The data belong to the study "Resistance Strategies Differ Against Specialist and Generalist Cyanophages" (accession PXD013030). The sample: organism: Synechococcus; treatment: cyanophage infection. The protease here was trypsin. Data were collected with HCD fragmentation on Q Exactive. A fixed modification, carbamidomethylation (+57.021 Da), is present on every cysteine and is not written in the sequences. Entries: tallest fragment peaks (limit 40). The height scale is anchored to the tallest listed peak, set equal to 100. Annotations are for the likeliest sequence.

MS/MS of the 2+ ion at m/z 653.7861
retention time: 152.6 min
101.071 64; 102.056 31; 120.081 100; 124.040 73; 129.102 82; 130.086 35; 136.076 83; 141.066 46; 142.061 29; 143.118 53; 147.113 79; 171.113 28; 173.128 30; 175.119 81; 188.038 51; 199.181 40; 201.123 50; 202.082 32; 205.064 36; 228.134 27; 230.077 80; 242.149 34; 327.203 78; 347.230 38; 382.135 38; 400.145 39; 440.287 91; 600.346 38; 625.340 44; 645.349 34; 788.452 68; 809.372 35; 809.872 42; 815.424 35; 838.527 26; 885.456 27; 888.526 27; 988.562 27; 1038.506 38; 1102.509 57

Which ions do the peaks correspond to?
- 147.113: y1 +K
- 347.230: y3 +SL
- 625.340: y5 +MF
- 885.456: y7 +M(ox)L
- 1102.509: y9 +GC
- 205.064: b2 +GM(ox)
- 129.102: y1-H2O
- 130.086: y1-NH3
- 1038.506: y9-CH4SO
- 141.066: b2-CH4SO
- 120.081: Imm-F

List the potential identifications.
{"GM(ox)GCM(ox)LMFSLK": "95%"}

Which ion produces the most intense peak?
What appears at m/z 120.081 is Imm-F, namely the immonium ion of phenylalanine.

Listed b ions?
b2.